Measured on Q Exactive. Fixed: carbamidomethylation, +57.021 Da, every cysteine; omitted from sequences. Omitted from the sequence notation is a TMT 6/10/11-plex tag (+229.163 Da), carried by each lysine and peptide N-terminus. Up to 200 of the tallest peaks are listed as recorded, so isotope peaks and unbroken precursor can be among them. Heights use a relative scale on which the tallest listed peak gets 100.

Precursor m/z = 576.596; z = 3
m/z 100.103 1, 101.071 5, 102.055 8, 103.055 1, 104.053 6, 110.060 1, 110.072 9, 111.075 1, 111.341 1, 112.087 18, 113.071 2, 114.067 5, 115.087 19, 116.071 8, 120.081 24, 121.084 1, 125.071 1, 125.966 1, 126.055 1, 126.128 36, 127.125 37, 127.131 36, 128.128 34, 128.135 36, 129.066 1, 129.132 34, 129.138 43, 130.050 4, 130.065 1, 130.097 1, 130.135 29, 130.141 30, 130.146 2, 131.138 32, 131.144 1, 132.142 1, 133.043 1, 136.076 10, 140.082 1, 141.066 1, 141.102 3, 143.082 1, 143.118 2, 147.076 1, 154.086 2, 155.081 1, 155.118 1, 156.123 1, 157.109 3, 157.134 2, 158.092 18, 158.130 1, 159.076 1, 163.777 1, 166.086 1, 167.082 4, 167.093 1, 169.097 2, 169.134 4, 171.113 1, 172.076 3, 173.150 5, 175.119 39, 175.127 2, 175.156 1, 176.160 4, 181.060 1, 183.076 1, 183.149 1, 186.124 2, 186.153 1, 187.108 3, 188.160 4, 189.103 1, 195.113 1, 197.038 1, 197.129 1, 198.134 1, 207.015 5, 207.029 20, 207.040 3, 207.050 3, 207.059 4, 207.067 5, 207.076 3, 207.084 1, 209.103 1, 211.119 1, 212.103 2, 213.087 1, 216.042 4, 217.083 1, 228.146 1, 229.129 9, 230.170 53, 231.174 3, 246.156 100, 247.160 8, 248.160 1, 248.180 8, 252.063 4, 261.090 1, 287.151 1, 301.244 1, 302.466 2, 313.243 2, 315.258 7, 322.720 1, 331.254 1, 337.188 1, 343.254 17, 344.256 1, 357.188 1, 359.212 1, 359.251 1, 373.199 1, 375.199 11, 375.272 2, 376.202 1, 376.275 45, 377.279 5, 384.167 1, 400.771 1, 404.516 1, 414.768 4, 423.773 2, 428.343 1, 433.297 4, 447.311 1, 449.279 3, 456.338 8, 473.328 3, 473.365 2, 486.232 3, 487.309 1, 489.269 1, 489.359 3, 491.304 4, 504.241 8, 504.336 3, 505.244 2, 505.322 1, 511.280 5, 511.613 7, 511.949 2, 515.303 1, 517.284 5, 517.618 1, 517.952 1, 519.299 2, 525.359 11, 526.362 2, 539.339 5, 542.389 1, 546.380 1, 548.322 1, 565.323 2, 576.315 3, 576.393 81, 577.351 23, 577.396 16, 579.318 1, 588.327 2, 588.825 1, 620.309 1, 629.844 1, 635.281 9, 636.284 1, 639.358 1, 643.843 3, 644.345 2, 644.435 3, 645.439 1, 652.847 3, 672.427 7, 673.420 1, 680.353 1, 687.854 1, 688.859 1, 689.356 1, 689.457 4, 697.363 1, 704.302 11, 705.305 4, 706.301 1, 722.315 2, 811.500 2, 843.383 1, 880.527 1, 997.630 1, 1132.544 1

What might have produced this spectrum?
LLS(+79.97)FRS(+79.97)MEEAR, 0.99

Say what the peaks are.
E immonium 102.055
M immonium 104.053
R-NH3 immonium 112.087
F immonium 120.081
F immonium M+1 121.084
reporter ion 126.128
reporter ion 127.125
reporter ion 127.131
reporter ion 128.128
reporter ion 128.135
reporter ion 129.132
reporter ion 129.138
reporter ion 130.135
reporter ion 130.141
reporter ion 130.146
reporter ion 131.138
reporter ion 131.144
reporter ion M+1 132.142
y1-H2O 157.109
y1-NH3 158.092
y1 175.119
y2-H2O 228.146
y2-NH3 229.129
whole tag 230.170
whole tag M+1 231.174
y2 246.156
y2 M+1 247.160
y2 M+2 248.160
int. ME 261.090
a1 315.258
b1 343.254
b1 M+1 344.256
y3-H2O 357.188
y3 375.199
y3 M+1 376.202
b5-H3PO4(2+) 414.768
a2 428.343
b2 456.338
y4-H2O 486.232
y4 504.241
y4 M+1 505.244
b3-H3PO4 525.359
b3-H3PO4 M+1 526.362
y5 635.281
y5 M+1 636.284
b4-H3PO4 672.427
b4-H3PO4 M+1 673.420
y6-H3PO4 704.302
y6-H3PO4 M+1 705.305
y6-H3PO4 M+2 706.301

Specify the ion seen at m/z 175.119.
At m/z 175.119: y1, corresponding to the last residue (R), charge 1+.